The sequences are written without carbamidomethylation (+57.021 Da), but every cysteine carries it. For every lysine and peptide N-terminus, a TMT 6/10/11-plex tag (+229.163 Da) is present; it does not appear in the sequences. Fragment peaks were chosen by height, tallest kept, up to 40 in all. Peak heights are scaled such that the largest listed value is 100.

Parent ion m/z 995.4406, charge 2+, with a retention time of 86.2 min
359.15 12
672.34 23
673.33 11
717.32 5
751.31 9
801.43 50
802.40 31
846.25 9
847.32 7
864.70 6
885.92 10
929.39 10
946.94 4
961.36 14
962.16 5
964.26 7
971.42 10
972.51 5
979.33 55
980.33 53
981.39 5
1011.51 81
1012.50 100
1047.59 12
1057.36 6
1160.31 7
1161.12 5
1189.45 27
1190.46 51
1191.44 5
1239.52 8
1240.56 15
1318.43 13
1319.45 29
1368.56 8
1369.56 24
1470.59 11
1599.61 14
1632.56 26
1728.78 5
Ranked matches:
1) EPSEEPLPMETEEED (prob. 90%)
Mods: only the fixed ones
Chemical formula: C80[13C]4H129N16[15N]O36S
Precursor error: +2.8 ppm
Explained intensity: 44%
Backbone bonds with an ion: 6 of 14
Protein match: Transcription elongation regulator 1 (TCERG1, O14776)
Residues: 479-493
Taxon: Homo sapiens
Observed mass: 1988.867 Da
Order not fixed by the main ion series: P2-E4, P6-L7, P8-M9, T11-D15
Fragment matches:
359.15 12 b_1
672.34 23 b_4
673.33 11 b_4 isotope
717.32 5 none
751.31 9 y_6
801.43 50 b_5
802.40 31 b_5 isotope
846.25 9 none
847.32 7 none
864.70 6 none
885.92 10 none
929.39 10 none
946.94 4 none
961.36 14 y_8-H2O
962.16 5 none
964.26 7 none
971.42 10 none
972.51 5 none
979.33 55 y_8
980.33 53 none
981.39 5 none
1011.51 81 b_7
1012.50 100 none
1047.59 12 none
1057.36 6 none
1160.31 7 none
1161.12 5 none
1189.45 27 y_10
1190.46 51 none
1191.44 5 none
1239.52 8 b_9
1240.56 15 none
1318.43 13 y_11
1319.45 29 none
1368.56 8 b_10
1369.56 24 none
1470.59 11 none
1599.61 14 none
1632.56 26 none
1728.78 5 none

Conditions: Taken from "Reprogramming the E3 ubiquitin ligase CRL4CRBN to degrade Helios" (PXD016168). Organism(s): Homo sapiens. Recorded for this sample: run type: fraction series; strain: Jurkat; material: cells; health: T-cell acute lymphoblastic leukemia cell line; time: 4 hours; tmt channels: vehicle (DMSO) x3, ALV1 1 µM, ALV2 1 µM; fraction: 1. The digestion used trypsin. Instrument and fragmentation method: Orbitrap Fusion Lumos, CID. The fragment scans are low resolution (about ±0.5 m/z).